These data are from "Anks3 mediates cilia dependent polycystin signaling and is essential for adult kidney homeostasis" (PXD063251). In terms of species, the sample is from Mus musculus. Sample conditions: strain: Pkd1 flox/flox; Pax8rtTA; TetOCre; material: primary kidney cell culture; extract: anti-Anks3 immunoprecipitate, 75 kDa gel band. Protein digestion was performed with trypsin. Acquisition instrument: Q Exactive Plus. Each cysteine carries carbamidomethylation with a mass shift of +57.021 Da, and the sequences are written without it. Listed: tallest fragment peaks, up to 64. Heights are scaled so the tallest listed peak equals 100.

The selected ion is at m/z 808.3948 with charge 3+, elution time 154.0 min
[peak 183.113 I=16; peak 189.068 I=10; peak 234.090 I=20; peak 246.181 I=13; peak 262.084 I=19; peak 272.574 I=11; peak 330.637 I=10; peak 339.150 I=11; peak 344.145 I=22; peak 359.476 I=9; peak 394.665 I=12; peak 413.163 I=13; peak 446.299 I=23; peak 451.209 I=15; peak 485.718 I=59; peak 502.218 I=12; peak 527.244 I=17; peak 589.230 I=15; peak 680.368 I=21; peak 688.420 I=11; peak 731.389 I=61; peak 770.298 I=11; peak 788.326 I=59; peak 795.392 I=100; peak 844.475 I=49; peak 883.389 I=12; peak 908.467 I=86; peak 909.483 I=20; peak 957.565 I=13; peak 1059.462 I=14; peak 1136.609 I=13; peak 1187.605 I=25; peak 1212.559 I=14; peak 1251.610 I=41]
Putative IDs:
1. CTPTEAQLSAIDDLIDSM[Oxidation]SLVK (confidence 99%)
Modified residues: oxidation on M18; Chemical formula: C101H171N25O39S2; Theoretical neutral mass: 2422.1607 Da; Bonds covered: 11 of 21; Source protein: X-ray repair cross-complementing protein 5 (Xrcc5, P27641); Taxon: Mus musculus
Fragment matches:
[peak 183.113 I=16 ?; peak 189.068 I=10 ?; peak 234.090 I=20 a2; peak 246.181 I=13 y2; peak 262.084 I=19 b2; peak 272.574 I=11 ?; peak 330.637 I=10 ?; peak 339.150 I=11 ?; peak 344.145 I=22 IDD internal; peak 359.476 I=9 ?; peak 394.665 I=12 ?; peak 413.163 I=13 ?; peak 446.299 I=23 y4; peak 451.209 I=15 ?; peak 485.718 I=59 ?; peak 502.218 I=12 ?; peak 527.244 I=17 PTEAQ internal; peak 589.230 I=15 b5; peak 680.368 I=21 y6; peak 688.420 I=11 ?; peak 731.389 I=61 y7-CH4SO; peak 770.298 I=11 ?; peak 788.326 I=59 b7; peak 795.392 I=100 y7; peak 844.475 I=49 y8-CH4SO; peak 883.389 I=12 b8-H2O; peak 908.467 I=86 y8; peak 909.483 I=20 ?; peak 957.565 I=13 y9-CH4SO; peak 1059.462 I=14 b10; peak 1136.609 I=13 y10; peak 1187.605 I=25 ?; peak 1212.559 I=14 ?; peak 1251.610 I=41 y11]